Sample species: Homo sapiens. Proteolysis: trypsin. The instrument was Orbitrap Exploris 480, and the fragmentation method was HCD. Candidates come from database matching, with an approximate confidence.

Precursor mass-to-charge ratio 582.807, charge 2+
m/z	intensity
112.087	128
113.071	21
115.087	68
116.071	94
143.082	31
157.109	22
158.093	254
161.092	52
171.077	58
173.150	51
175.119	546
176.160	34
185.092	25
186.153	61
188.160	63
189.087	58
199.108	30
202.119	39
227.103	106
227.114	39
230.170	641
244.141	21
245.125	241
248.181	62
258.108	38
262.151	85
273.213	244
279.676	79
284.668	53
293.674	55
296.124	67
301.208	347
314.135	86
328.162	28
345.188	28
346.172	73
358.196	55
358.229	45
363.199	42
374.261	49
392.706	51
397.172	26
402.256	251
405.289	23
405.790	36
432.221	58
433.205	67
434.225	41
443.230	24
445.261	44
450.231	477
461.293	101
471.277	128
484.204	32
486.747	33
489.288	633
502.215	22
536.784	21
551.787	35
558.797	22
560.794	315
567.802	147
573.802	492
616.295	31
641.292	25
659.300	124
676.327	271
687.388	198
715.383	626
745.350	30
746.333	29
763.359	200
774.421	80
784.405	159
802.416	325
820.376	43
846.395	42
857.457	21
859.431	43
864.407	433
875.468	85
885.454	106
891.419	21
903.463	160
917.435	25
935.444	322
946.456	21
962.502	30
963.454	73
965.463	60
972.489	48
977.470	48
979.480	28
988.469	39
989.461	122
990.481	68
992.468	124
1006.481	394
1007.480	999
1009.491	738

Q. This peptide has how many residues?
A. It contains 9 residues.

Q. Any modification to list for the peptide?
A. Yes. What should be reported: a TMT 6/10/11-plex tag on the N-terminus.

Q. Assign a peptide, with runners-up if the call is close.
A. [TMT6plex]-ATSPESTSR, probability 0.99

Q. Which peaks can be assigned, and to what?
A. 112.087 immonium R-NH3 | 157.109 y1-H2O+ | 158.093 y1-NH3+ | 161.092 int TS-CO | 171.077 int TS-H2O | 175.119 y1+ | 185.092 int SP | 189.087 int TS | 199.108 int PE-CO | 227.103 int PE | 230.170 cleaved tag | 244.141 y2-H2O+ | 245.125 y2-NH3+ | 262.151 y2+ | 273.213 a1+ | 296.124 int SPE-H2O | 301.208 b1+ | 314.135 int SPE | 345.188 y3-H2O+ | 346.172 y3-NH3+ | 363.199 y3+ | 374.261 a2+ | 402.256 b2+ | 432.221 y4-H2O+ | 433.205 y4-NH3+ | 450.231 y4+ | 461.293 a3+ | 471.277 b3-H2O+ | 489.288 b3+ | 502.215 int PESTS | 573.802 precursor-H2O++ | 659.300 y6-NH3+ | 676.327 y6+ | 687.388 a5+ | 715.383 b5+ | 745.350 y7-H2O+ | 746.333 y7-NH3+ | 763.359 y7+ | 774.421 a6+ | 784.405 b6-H2O+ | 802.416 b6+ | 846.395 y8-H2O+ | 864.407 y8+ | 875.468 a7+ | 885.454 b7-H2O+ | 903.463 b7+ | 972.489 b8-H2O+

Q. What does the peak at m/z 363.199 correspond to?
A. It is y3+ at m/z 363.199: the last 3 residues (TSR), charge 1+.